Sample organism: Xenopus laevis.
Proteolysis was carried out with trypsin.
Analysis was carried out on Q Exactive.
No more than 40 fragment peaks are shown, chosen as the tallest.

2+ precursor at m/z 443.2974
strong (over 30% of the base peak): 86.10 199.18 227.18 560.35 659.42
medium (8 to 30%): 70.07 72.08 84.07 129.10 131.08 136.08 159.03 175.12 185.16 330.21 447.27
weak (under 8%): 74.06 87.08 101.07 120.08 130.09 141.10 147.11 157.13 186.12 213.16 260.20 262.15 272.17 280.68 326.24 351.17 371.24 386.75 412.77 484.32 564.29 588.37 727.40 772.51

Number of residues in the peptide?
7 residues.

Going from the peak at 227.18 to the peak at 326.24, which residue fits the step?
The two peaks differ by 99.06; this matches valine (V), residue mass 99.07.

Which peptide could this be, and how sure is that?
LIVIK[+57.0215]SR - 90%

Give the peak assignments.
72.08  immonium V
86.10  immonium L/I
175.12  y1
185.16  internal IV-28
199.18  a2
213.16  internal IV
227.18  b2
262.15  y2
280.68  y4^2
326.24  b3
330.21  y5^2
386.75  y6^2
447.27  y3
560.35  y4
659.42  y5
772.51  y6

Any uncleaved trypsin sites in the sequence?
There are none.

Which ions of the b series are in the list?
b2 and b3.

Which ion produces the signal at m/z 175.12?
m/z 175.12 is identified as y1, representing the last residue (R), charge 1+.